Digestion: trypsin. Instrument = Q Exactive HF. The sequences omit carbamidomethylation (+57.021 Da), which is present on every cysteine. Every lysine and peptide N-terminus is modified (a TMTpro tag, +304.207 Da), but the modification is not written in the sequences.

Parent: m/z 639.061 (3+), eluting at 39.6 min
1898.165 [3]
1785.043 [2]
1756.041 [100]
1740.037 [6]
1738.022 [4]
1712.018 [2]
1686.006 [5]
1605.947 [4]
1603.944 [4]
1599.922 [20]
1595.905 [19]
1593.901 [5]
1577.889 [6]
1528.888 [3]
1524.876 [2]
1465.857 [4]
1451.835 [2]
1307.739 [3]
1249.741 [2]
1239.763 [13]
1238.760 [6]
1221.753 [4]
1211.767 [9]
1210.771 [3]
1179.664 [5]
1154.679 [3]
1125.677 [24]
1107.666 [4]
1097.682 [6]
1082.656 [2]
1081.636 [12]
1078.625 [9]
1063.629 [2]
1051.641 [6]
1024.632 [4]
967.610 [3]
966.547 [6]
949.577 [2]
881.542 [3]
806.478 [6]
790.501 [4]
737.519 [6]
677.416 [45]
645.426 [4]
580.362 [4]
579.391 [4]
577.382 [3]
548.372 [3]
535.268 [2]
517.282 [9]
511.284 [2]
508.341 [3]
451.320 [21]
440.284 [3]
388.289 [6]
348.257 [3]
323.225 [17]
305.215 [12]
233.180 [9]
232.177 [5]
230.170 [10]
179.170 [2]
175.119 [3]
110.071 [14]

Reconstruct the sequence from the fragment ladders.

Precursor: m/z 639.061; charge: 3+; neutral mass: 1914.161 Da.

We read the y series from the C-terminus, starting from water plus a proton (19.018):
y1 451.320: +432.302 = K(+304.21)
y2 580.362: +129.042 = E
y3 677.416: +97.054 = P
y4 790.501: +113.085 = L/I
From the final y ion to the whole peptide (MH+): 1124.67 = a gap (residues unknown)

Start at 1.007 (a proton) and follow the b series from the N-terminus:
b1 737.519: +736.512 = K(+304.21) with the terminal +304.21
b3 967.610: +230.091 = possibly E + T, or M + V (order not shown)
b4 1024.632: +57.022 = G
b5 1125.677: +101.045 = T
b6 1238.760: +113.083 = L/I
Taking water and the last b ion from MH+ leaves 658.40 = a gap (residues unknown)

That gives K<gap 230.091>GTLPEK; these steps do not settle the rest. Mass does not tell L from I, so L stands for either.

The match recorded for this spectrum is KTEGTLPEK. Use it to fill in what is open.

TE weighs 230.090, for the gap of 230.091.
The whole peptide comes to 1914.161 Da, against 1914.161 measured.

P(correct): 0.99
Peak identities:
intact tag 305.215
y1 451.320
y2 580.362
y3 677.416
b1 737.519
y4 790.501
b3 967.610
b4 1024.632
a5 1097.682
b5-H2O 1107.666
b5 1125.677
a6 1210.771
b6 1238.760